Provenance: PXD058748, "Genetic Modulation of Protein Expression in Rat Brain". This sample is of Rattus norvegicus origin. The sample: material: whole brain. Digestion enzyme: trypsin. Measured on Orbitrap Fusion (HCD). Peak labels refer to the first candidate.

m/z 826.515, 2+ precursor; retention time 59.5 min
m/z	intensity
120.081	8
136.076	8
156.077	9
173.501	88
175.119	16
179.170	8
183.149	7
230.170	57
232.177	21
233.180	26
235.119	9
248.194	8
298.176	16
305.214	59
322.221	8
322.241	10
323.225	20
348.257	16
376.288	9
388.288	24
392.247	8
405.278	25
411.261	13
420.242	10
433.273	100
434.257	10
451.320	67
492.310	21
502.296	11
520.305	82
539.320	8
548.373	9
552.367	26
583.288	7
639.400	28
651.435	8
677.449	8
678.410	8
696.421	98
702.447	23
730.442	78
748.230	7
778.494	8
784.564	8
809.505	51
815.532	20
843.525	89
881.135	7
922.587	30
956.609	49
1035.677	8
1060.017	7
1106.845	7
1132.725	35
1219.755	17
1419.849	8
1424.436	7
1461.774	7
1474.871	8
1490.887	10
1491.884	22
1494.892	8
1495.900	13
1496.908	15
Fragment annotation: b1 433.273 | y4 696.421 | b5 843.525 | b2 520.305 | b4 730.442 | y1 451.320 | tag ion 305.214 | y5 809.505 | b6 956.609 | y8 1132.725 | y6 922.587 | y3 639.400 | y2 552.367 | a1 405.278 | a4 702.447 | a2 492.310 | a5 815.532 | y9 1219.755 | int. SPL 298.176 | int. SPLL 411.261 | b2-18 502.296 | y4-18 678.410 | y7 1035.677
Possible identities:
1. (tmtpro)-QSPLLIGSTK(tmtpro) - 99%
Modified residues: a TMTpro tag on the N-terminus and a TMTpro tag on K10; Calculated monoisotopic mass: 1651.0166 Da; Intensity explained: 63%; Bonds covered: 9 of 9; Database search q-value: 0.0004; Measured neutral mass: 1651.015 Da; Residues whose order the peaks leave open: none